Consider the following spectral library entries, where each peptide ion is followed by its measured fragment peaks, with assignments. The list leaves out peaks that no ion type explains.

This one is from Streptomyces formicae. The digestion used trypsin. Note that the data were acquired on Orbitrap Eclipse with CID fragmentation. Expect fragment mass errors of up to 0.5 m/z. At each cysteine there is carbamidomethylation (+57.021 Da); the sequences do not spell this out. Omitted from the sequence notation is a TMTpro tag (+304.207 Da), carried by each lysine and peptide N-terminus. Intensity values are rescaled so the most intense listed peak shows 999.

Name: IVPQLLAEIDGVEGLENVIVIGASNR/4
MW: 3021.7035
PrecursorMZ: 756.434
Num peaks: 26
376.11 152 y3
447.24 324 y4
504.26 999 y5
505.26 201 y5 iso1
517.38 339 b2
617.36 374 y6
618.39 126 y6 iso1
671.57 553 y13^2
716.45 334 y7
735.92 218 y14^2
742.53 222 b4
813.92 399 y16^2
829.53 245 y8
830.52 126 y8 iso1
838.54 125 b5-NH3
841.99 290 b13^2
855.57 183 b5
871.41 410 y17^2
928.00 232 y18^2
928.65 391 y9
968.81 156 b6
992.49 252 y19^2
1028.02 191 y20^2
1039.75 130 b7
1097.63 136 b18^2
1203.68 121 b20^2
Conf.: almost certain